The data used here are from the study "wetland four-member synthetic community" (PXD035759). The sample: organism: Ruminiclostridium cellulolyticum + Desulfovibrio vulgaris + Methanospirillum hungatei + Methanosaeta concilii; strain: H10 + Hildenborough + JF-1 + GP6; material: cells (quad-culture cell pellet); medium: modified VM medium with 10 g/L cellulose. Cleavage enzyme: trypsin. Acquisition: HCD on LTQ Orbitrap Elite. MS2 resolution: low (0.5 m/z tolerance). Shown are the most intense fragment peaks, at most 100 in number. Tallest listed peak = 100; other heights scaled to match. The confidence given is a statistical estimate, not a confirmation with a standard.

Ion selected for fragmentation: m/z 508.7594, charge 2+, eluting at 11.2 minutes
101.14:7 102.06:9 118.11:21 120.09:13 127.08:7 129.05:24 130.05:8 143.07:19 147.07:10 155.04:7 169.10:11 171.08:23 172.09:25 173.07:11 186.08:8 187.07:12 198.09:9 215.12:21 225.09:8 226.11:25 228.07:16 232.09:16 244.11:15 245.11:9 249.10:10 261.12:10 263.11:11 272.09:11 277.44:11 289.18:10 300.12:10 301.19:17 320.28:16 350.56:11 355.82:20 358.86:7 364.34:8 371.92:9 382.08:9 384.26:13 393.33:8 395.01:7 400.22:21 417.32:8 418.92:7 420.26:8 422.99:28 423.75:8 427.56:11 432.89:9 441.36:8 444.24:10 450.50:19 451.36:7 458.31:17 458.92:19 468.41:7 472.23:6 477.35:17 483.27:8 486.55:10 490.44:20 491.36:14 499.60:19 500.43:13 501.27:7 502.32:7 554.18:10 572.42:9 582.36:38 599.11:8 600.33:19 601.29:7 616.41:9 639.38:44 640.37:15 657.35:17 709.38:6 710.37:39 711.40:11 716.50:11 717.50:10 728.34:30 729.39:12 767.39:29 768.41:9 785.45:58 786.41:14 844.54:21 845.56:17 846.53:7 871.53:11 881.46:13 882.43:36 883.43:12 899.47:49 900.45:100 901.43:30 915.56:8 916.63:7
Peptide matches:
- EGGRTVGAGNV (99%)
PTMs: none; Molecular formula: C40H69N15O16; Monoisotopic mass: 1015.5047 Da; Error: -0.4 ppm; Matched intensity: 39%; Bond coverage: 10 of 10; Source protein: Elongation factor Tu (tuf, B8I5N8); Position in protein: 385-395; Protein's organism: Ruminiclostridium cellulolyticum
Ions assigned:
785.45	b9+
899.47	b10+
639.38	b7-H2O+
710.37	b8-H2O+
582.36	b6-H2O+
882.43	b10-NH3+
728.34	b8+
767.39	b9-H2O+
226.11	b3-H2O+
118.11	y1+
215.12	y2-NH3+
400.22	b4+
600.33	b6+
657.35	b7+
232.09	y2+
244.11	b3+
786.41	b9+ isotope
881.46	b10-H2O+
187.07	b2+
883.43	b10-NH3+ isotope
729.39	b8+ isotope
169.10	b2-H2O+
289.18	y3+
444.24	y10++
102.06	a1+
483.27	b5-H2O+
417.32	y5+
501.27	b5+
601.29	b6+ isotope